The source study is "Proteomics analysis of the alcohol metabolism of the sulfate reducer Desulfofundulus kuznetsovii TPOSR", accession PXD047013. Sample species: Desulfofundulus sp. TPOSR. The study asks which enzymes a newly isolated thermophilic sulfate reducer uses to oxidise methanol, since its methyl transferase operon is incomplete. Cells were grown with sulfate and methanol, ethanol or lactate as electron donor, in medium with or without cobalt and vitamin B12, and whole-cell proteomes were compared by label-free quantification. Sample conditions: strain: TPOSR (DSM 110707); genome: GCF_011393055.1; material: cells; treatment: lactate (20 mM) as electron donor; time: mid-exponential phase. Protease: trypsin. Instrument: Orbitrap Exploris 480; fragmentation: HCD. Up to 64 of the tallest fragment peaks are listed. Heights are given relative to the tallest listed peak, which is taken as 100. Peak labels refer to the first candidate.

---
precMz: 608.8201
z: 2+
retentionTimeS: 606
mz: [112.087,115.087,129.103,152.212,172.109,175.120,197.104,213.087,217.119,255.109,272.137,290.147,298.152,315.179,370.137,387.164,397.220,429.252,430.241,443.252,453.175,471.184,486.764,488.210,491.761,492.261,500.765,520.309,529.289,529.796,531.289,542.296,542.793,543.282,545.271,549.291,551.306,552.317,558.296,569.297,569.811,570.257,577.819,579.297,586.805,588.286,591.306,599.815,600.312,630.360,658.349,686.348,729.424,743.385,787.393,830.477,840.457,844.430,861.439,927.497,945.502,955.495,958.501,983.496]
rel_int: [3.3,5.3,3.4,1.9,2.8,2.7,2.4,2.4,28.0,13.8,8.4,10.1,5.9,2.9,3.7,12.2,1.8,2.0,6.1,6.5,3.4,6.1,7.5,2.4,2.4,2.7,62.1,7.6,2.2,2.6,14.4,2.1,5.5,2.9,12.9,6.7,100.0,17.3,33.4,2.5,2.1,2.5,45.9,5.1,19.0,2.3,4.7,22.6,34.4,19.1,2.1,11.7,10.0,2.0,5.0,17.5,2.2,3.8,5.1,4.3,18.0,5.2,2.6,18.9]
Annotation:
Imm-R-17: 112.087
y2: 217.119
b2-17: 255.109
b2: 272.137
internal TGR: 315.179
b3-17: 370.137
b3: 387.164
y4: 430.241
b4-17: 471.184
b4: 488.210
b9-18^2: 491.761
b9-18^2 iso1: 492.261
b9^2: 500.765
y5: 531.289
y10-18^2: 542.296
y10-17^2: 542.793
b10^2: 549.291
y10^2: 551.306
b5-17: 570.257
parent-18^2: 599.815
parent-17^2: 600.312
y6: 630.360
b6: 686.348
y7: 729.424
b7: 787.393
y8: 830.477
b8: 844.430
y9-18: 927.497
y9: 945.502
b9-17: 983.496
Top hit: DRDTVVTGRPT
Est. probability: 99%
Not ruled out: none found
Modifications: none
Calculated mass: 1215.6208 Da
Share of listed intensity explained: 65%
Precursor neutral mass: 1215.626 Da
Peptide ends: one end was not made by the enzyme
Order not shown by the fragments: none